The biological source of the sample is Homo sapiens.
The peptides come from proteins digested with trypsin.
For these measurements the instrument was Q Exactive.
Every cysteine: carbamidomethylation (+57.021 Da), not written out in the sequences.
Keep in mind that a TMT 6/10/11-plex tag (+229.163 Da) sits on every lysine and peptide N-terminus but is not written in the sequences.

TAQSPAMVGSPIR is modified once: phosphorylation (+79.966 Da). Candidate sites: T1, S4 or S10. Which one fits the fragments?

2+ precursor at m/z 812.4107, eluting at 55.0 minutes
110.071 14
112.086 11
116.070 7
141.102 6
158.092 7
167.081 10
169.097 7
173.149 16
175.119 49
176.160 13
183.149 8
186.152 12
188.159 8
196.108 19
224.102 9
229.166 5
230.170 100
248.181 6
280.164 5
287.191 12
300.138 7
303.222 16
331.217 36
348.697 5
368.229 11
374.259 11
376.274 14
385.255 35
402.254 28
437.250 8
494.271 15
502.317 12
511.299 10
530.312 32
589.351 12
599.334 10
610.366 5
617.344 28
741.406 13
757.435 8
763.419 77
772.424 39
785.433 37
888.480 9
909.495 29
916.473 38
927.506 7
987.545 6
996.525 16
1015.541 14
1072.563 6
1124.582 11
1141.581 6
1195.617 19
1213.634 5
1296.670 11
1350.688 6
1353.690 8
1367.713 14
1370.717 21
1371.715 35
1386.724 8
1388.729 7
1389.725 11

The modification is placed on S10, which gives TAQSPAMVGS(+79.97)PIR. With the modification on S10 there is a fit to b4 at 617.344, b6 at 785.433 and b7 at 916.473; with it on S4 there is not. Evidence: b1 at 331.217, b6 at 785.433 and b7 at 916.473. Fits S10. Does not fit T1.

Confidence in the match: 99%
Fragment ions:
175.12 → y1
385.26 → y3
331.22 → b1
402.25 → b2
530.31 → b3
617.34 → b4
785.43 → b6
916.47 → b7
1015.54 → b8
1072.56 → b9
158.09 → y1-NH3
368.23 → y3-NH3
511.30 → y5-H3PO4
610.37 → y6-H3PO4
741.41 → y7-H3PO4
909.50 → y9-H3PO4
996.53 → y10-H3PO4
1124.58 → y11-H3PO4
1195.62 → y12-H3PO4
599.33 → b4-H2O
1141.58 → b10-H3PO4
303.22 → a1
374.26 → a2
502.32 → a3
589.35 → a4
757.44 → a6
888.48 → a7
987.55 → a8
763.42 → prec-H3PO4 2+
141.10 → internal PA-CO
169.10 → internal PA
300.14 → internal PAM
112.09 → immonium R-NH3
230.17 → intact tag